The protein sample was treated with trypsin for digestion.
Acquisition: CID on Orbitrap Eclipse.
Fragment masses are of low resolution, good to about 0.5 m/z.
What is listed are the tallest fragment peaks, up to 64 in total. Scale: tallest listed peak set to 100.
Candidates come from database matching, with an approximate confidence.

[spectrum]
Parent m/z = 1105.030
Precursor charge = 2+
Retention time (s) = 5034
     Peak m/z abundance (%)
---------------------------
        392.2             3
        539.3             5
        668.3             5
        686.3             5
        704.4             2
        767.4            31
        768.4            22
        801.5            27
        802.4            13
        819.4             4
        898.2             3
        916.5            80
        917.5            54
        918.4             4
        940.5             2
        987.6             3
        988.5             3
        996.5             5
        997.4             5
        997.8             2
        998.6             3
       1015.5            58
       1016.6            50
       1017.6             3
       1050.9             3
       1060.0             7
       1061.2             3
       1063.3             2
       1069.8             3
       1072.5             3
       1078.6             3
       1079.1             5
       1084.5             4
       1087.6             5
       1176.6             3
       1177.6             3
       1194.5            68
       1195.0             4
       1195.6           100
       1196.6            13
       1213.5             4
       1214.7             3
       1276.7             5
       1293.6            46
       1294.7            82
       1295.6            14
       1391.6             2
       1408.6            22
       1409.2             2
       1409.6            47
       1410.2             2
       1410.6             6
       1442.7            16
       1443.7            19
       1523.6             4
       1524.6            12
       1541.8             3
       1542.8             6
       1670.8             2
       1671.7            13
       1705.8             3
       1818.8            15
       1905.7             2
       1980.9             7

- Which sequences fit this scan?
  [TMTpro]-SFFDDVPTGGDVYC[Carbamidomethyl]VAR [0.99]

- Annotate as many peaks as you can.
  b8-H2O+ (1195.6) | b5+ (916.5) | y11+ (1194.5) | b6+ (1015.5) | b5+ 13C (917.5) | y12+ (1293.6) | y6+ (767.4) | b4+ (801.5) | y13+ (1408.6) | b11+ (1442.7) | b8-H2O+ 13C (1196.6) | b4+ 13C (802.4) | b2+ (539.3) | y12-NH3+ (1276.7) | b6-H2O+ (997.4) | y9+ (996.5) | b3+ (686.3) | a7+ (1084.5) | b8+ (1213.5) | a6+ (987.6) | y11-NH3+ (1177.6) | b8+ 13C (1214.7) | b12+ (1541.8) | y11-H2O+ (1176.6) | b1+ (392.2) | y13-NH3+ (1391.6) | y15+ (1670.8)

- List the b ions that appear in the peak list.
  b1, b2, b3, b4, b5, b6, b8, b11 and b12.

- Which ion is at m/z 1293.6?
  m/z 1293.6 is labelled y12+, which refers to the last 12 residues (VPTGGDVYCVAR), charge 1+.